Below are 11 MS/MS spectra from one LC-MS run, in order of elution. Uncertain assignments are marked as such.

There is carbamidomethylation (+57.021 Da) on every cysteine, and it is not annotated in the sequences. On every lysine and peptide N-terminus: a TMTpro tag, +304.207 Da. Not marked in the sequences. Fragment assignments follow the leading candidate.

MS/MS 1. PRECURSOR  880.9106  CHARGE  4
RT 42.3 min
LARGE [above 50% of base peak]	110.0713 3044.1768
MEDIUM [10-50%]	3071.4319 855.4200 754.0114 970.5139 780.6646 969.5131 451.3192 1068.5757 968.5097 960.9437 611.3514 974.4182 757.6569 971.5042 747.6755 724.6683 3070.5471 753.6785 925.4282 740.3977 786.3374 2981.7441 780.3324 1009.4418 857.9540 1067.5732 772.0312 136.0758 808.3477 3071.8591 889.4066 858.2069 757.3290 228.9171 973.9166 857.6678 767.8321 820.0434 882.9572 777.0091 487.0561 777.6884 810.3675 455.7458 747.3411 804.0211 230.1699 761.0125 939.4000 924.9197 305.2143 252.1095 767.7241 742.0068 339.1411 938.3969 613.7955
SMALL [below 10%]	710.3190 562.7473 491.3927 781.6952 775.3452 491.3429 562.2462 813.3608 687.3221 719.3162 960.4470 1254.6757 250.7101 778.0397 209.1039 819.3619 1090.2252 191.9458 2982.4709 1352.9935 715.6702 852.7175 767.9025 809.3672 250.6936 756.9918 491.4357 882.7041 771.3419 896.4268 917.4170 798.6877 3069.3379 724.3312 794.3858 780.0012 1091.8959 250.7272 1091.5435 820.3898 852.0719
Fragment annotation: 451.32 is y1, 611.35 is y2, 740.40 is y3, 855.42 is y4, 968.51 is y5, 1067.57 is y6, 3069.34 is b23, 455.75 is b5-98^2+, 110.07 is Imm-H, 136.08 is Imm-Y, 305.21 is intact tag, 969.51 is y5 isotope, 970.51 is y5 2nd isotope, 1068.58 is y6 isotope
Match: NHRES(ph)NSNQCVYAAHNSVVIDECK as its M+1 isotope
Confidence: 70%
Also possible: -

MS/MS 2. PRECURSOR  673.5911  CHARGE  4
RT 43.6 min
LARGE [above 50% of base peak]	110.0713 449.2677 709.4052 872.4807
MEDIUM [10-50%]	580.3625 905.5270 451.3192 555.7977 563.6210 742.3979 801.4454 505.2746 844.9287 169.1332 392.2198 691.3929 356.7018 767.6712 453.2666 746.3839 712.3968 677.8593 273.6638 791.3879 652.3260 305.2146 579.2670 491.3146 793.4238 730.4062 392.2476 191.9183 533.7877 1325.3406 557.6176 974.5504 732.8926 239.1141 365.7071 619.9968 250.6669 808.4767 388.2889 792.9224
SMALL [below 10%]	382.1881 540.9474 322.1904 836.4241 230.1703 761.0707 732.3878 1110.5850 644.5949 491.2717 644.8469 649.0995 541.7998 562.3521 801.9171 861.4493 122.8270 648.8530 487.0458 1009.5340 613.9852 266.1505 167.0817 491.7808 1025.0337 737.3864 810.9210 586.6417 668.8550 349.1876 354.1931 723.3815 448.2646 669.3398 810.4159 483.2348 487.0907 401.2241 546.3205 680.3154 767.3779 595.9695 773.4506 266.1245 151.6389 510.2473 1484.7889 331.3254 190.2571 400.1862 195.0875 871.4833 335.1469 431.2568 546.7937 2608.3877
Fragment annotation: 451.32 is y1, 580.36 is y2, 709.41 is y3, 808.48 is y4, 905.53 is y5, 453.27 is y5^2+, 791.39 is y10^2+, 767.38 is y18^3+, 392.25 is b1, 449.27 is b2, 546.32 is b3, 730.41 is b5, 801.45 is b6, 872.48 is b7, 1009.53 is b8, 505.27 is b8^2+, 1110.59 is b9, 555.80 is b9^2+, 677.86 is b11^2+, 746.38 is b12^2+, 810.42 is b13^2+, 562.35 is y2-18, 691.39 is y3-18, 974.55 is y6-98, 742.40 is y10-98^2+, 792.92 is y11-98^2+, 861.45 is y12-98^2+, 431.26 is b2-18, 712.40 is b5-18, 546.79 is b9-18^2+, 668.86 is b11-18^2+, 737.39 is b12-18^2+, 844.93 is b14-98^2+, 773.45 is a6, 649.10 is p-98^4+, 669.34 is p-17^4+, 239.11 is int(HT), 266.12 is int(HQ), 382.19 is int(PFH), 483.23 is int(HTPF), 510.25 is int(PFHQ), 110.07 is Imm-H, 305.21 is intact tag, 793.42 is y11-98^2+ isotope, 810.92 is b13^2+ isotope
Match: SGPPSAAHTPFHQS(ph)PVEEK
Confidence: 99%
Also possible: -
Cleavages seen: 16 of 18; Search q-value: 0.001; Organism: Mus musculus; Termini: one end was not made by the enzyme

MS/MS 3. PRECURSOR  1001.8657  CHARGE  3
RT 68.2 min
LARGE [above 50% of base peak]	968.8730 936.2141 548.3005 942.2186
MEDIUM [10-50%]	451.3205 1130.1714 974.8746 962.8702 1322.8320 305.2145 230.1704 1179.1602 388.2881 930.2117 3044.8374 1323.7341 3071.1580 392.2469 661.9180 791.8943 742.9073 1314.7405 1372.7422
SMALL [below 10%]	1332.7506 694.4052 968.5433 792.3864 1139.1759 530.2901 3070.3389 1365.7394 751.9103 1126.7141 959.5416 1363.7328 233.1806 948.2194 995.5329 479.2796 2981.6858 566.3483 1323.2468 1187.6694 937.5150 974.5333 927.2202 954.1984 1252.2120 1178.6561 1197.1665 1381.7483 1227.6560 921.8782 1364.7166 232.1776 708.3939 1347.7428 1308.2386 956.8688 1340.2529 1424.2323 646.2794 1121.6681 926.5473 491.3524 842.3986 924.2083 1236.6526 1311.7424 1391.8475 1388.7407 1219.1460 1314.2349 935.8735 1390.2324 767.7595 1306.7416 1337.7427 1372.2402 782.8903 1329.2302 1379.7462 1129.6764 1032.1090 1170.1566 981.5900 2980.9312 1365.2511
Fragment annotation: 451.32 is y1, 566.35 is y2, 694.41 is y3, 1126.71 is y4, 1322.83 is y6, 661.92 is y6^2+, 1179.16 is y15^2+, 392.25 is b1, 479.28 is b2, 646.28 is b3, 842.40 is b5, 1391.85 is y7-98, 981.59 is y12-98^2+, 1032.11 is y13-98^2+, 1130.17 is y15-98^2+, 548.30 is b3-98, 708.39 is b11-98^2+, 791.89 is b12-98^2+, 1227.66 is b17-98^2+, 968.87 is p-98^3+, 995.53 is p-18^3+, 305.21 is intact tag
Match: SSS(ph)PVTELTARS(ph)PVKQDK as its M+1 isotope
Confidence: 99%
Also possible: -
Cleavages seen: 9 of 17; Organism: Mus musculus

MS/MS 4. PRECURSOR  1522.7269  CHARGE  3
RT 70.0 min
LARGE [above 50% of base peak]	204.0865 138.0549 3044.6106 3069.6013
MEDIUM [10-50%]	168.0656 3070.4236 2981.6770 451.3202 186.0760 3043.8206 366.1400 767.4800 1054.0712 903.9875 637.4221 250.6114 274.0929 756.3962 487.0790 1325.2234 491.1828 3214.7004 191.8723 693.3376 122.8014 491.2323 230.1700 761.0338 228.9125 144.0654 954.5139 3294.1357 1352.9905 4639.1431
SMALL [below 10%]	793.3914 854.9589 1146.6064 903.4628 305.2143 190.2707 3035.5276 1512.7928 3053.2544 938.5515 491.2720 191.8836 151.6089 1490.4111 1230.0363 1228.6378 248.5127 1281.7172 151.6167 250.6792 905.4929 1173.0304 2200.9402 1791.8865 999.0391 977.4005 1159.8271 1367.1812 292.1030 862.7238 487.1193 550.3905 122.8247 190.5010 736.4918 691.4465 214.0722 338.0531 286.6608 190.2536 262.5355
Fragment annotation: 451.32 is y1, 550.39 is y2, 637.42 is y3, 736.49 is y4, 938.55 is y6, 1230.04 is y22^2+, 491.27 is b2, 693.34 is b4, 756.40 is b9^2+, 903.99 is b12^2+, 954.51 is b13^2+, 1054.07 is b15^2+, 305.21 is intact tag
Match: ADSDGAKEEPVVTAQPS(ph)PSSSSSSSSSSSSDSDVSVK as its M+1 isotope
Confidence: 15%
Also possible: ADSDGAKEEPVVTAQPSPSSSSSSSSSSSS(ph)DSDVSVK as its M+1 isotope (10%); ADSDGAKEEPVVTAQPSPSSSSSSSSSS(ph)SSDSDVSVK as its M+1 isotope (10%); ADSDGAKEEPVVTAQPSPSSSSSSSSSSS(ph)SDSDVSVK as its M+1 isotope (10%)
The site of the modification is ambiguous.

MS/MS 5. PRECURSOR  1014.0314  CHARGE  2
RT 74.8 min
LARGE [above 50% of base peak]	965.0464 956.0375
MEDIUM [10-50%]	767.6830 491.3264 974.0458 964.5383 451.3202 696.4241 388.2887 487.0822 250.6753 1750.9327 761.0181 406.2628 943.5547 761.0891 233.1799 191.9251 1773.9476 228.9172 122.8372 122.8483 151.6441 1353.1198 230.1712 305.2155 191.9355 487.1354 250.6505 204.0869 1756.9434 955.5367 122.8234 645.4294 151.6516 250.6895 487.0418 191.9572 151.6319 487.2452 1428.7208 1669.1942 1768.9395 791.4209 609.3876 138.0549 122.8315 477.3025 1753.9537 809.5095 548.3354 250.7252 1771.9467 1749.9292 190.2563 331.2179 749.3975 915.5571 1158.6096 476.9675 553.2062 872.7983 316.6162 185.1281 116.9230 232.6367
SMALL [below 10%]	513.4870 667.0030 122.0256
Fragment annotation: 451.32 is y1, 609.39 is y3, 696.42 is y4, 809.51 is y5, 406.26 is b1, 477.30 is b2, 548.34 is b3, 791.42 is b6-98, 965.05 is p-98^2+, 305.22 is intact tag
Match: TAAS(ph)SSSELLSGTK
Confidence: 40%
Also possible: TAASS(ph)SSELLSGTK (30%); TAASSS(ph)SELLSGTK (15%); TAASSSS(ph)ELLSGTK (10%)
The site of the modification is ambiguous.
Organism: Mus musculus

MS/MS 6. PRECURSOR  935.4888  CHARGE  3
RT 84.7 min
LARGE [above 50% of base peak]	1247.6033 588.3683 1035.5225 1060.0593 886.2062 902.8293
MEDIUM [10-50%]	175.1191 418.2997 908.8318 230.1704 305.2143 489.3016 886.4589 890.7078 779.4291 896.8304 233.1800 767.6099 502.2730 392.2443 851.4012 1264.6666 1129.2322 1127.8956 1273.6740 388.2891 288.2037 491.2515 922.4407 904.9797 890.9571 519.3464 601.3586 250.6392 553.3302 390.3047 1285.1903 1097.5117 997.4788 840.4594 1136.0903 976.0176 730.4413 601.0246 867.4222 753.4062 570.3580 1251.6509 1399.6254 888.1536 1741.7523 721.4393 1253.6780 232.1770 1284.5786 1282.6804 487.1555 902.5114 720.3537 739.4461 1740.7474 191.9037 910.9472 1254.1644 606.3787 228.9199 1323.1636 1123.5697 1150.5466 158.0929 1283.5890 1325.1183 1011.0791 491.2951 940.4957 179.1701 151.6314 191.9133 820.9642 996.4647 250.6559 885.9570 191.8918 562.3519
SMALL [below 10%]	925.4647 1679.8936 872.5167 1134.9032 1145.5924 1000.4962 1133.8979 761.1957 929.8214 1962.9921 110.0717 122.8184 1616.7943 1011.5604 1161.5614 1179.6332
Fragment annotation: 175.12 is y1, 502.27 is y5, 851.40 is y8, 922.44 is y9, 1035.52 is y10, 1150.55 is y11, 1247.60 is y12, 1679.89 is y13, 840.46 is y13^2+, 904.98 is y14^2+, 940.50 is y15^2+, 976.02 is y16^2+, 1060.06 is y18^2+, 418.30 is b1, 519.35 is b2, 925.46 is b6, 779.43 is b9^2+, 1251.65 is b18^2+, 158.09 is y1-17, 588.37 is b3-98, 730.44 is b9-98^2+, 390.30 is a1, 902.83 is p-98^3+, 929.82 is p-17^3+, 872.52 is int(PAAAEK), 305.21 is intact tag
Match: LTS(ph)PAAAEKPDLAGYEAQGAR
Confidence: 99%
Also possible: -
Cleavages seen: 15 of 20; Organism: Mus musculus

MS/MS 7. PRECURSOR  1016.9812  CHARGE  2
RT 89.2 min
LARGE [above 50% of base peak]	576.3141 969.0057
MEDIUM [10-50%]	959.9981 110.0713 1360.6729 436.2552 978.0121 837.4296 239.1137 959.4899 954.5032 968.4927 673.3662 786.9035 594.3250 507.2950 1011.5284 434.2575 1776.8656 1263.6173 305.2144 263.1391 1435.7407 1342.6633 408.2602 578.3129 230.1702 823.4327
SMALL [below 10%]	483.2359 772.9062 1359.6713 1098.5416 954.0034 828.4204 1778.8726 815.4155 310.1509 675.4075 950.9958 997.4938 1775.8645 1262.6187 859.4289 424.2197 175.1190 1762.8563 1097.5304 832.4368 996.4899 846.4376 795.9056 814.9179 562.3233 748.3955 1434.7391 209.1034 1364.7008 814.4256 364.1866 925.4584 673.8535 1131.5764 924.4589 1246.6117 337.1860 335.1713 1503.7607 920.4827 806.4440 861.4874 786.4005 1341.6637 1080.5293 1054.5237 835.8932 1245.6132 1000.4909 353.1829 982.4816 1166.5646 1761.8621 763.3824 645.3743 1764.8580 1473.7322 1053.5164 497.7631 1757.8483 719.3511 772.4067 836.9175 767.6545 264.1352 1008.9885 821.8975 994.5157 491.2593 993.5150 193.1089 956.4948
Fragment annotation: 263.14 is y2, 364.19 is y3, 924.46 is y9, 1262.62 is y13, 1359.67 is y14, 436.26 is b1, 507.30 is b2, 483.24 is y4-18, 1341.66 is y14-18, 576.31 is b3-98, 673.37 is b4-98, 954.50 is b7-98, 1011.53 is b8-98, 1434.74 is b13-98, 786.40 is b14-98^2+, 408.26 is a1, 310.15 is int(AHT), 353.18 is int(PPSA), 424.22 is int(PPSAA), 110.07 is Imm-H, 305.21 is intact tag, 925.46 is y9 isotope
Match: MAS(ph)PPPSGPPSAAHTPF
Confidence: 80%
Also possible: MASPPPS(ph)GPPSAAHTPF (15%)
The site of the modification is ambiguous.
Organism: Mus musculus

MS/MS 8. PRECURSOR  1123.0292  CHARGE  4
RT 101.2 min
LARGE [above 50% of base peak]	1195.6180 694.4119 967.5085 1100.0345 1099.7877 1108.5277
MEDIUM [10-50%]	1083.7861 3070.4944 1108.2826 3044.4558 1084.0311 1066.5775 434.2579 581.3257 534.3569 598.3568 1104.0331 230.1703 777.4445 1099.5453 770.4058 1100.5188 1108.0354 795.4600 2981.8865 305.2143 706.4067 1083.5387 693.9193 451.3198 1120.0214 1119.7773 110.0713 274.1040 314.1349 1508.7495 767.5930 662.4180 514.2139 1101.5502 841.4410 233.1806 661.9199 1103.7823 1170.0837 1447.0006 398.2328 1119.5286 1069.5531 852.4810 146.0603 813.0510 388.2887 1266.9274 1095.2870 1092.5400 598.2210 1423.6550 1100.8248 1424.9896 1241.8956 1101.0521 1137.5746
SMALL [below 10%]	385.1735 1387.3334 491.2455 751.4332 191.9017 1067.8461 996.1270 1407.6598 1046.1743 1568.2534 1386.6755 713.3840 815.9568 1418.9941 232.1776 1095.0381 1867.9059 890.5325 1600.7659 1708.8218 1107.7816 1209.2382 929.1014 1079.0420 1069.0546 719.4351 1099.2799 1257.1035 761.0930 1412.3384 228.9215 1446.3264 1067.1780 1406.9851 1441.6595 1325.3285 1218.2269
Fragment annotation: 451.32 is y1, 598.36 is y2, 713.38 is y3, 770.41 is y4, 841.44 is y5, 693.92 is y7^2+, 751.43 is y8^2+, 815.96 is y9^2+, 434.26 is b1, 581.33 is b2, 694.41 is b3, 795.46 is b4, 852.48 is b5, 967.51 is b6, 1066.58 is b7, 1195.62 is b8, 1508.75 is b11, 1708.82 is b13, 534.36 is y2-64, 706.41 is y4-64, 890.53 is y6-64, 661.92 is y7-64^2+, 719.44 is y8-64^2+, 1101.05 is y14-98^2+, 777.44 is b4-18, 274.10 is int(TGD), 314.13 is int(PTD), 385.17 is int(PTDA), 514.21 is int(PTDAE), 110.07 is Imm-H, 305.21 is intact tag, 662.42 is y7-64^2+ isotope, 1101.55 is y14-98^2+ isotope
Match: EFITGDVEPTDAESAWHS(ph)ENEEEDKLAGDM(ox)K as its M+1 isotope
Confidence: 90%
Also possible: EFITGDVEPTDAES(ph)AWHSENEEEDKLAGDM(ox)K as its M+1 isotope (10%)
The site of the modification is ambiguous.
Cleavages seen: 18 of 30; Organism: Mus musculus

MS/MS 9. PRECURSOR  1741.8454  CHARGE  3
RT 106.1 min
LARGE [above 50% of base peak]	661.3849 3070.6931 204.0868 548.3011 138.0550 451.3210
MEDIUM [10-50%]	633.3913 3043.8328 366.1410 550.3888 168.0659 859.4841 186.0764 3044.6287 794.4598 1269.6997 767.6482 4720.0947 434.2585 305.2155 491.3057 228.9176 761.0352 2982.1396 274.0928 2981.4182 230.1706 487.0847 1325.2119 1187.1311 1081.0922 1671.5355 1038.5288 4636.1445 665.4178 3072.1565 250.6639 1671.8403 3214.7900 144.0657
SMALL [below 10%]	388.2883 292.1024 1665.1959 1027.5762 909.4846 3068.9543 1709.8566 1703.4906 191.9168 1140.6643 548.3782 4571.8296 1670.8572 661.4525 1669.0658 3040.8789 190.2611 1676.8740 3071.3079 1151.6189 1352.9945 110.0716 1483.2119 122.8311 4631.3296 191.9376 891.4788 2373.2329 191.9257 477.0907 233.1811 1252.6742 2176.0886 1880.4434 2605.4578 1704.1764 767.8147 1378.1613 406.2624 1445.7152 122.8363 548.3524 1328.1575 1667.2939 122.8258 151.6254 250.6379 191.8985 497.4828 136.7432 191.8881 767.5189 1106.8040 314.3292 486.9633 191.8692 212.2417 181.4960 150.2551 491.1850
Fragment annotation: nothing assigned
Match: not identified

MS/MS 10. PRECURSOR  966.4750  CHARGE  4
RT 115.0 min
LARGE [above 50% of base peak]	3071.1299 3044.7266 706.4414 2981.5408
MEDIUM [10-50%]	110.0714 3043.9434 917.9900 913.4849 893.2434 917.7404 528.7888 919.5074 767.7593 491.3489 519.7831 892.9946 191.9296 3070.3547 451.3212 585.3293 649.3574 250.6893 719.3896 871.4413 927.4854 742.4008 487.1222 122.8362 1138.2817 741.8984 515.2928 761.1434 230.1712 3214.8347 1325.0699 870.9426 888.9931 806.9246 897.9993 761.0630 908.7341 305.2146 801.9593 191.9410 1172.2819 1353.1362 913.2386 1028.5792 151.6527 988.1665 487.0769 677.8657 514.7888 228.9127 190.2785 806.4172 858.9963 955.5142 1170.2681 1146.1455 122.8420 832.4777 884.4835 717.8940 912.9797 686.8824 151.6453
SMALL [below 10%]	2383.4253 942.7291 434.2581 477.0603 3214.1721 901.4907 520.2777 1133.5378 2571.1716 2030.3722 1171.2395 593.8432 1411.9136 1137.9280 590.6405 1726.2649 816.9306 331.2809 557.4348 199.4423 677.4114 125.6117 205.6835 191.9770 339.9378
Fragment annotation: 451.32 is y1, 706.44 is y4, 717.89 is y7^2+, 434.26 is b1, 719.39 is b4, 832.48 is b5, 919.51 is b6, 528.79 is b7^2+, 585.33 is b8^2+, 649.36 is b9^2+, 677.87 is b10^2+, 741.90 is b11^2+, 806.42 is b12^2+, 870.94 is b13^2+, 927.49 is b14^2+, 901.49 is b6-18, 519.78 is b7-18^2+, 110.07 is Imm-H, 305.21 is intact tag, 742.40 is b11^2+ isotope, 806.92 is b12^2+ isotope, 871.44 is b13^2+ isotope
Match: EGLDISHLQGQEELLS(ph)S(ph)QEKS(ph)PGTK
Confidence: 95%
Also possible: -
Cleavages seen: 15 of 24; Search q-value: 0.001; Organism: Mus musculus

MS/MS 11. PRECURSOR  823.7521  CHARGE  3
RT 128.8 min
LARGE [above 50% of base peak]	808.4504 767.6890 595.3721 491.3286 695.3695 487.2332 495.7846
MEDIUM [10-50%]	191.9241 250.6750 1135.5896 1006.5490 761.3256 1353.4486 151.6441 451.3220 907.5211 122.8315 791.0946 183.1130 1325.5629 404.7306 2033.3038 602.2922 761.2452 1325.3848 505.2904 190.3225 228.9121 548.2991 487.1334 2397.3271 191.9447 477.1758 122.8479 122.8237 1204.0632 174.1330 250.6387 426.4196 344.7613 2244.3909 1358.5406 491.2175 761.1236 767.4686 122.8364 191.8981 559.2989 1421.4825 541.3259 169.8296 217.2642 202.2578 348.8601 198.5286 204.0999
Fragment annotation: 451.32 is y1, 595.37 is y3, 548.30 is b3, 695.37 is b4, 808.45 is b5, 907.52 is b6, 1006.55 is y8-18, 1135.59 is y9-18, 791.09 is p-98^3+
Match: GADFLVT(ph)EVEN(deam)GGSLGSK
Confidence: 80%
Also possible: GADFLVT(ph)EVENGGSLGSK as its M+1 isotope (5%)
Deamidation and a 13C precursor both add about 1 Da.
Organism: Mus musculus

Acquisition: Taxon: Mus musculus. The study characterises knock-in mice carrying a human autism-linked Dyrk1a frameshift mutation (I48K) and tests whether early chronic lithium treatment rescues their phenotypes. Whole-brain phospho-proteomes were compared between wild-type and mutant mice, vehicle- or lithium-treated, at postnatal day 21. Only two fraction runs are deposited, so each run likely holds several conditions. The sample: material: whole brain; time: postnatal day 21; extract: phosphopeptide immunoaffinity enrichment. The digestion used trypsin. Spectra from Orbitrap Fusion, fragmentation method HCD.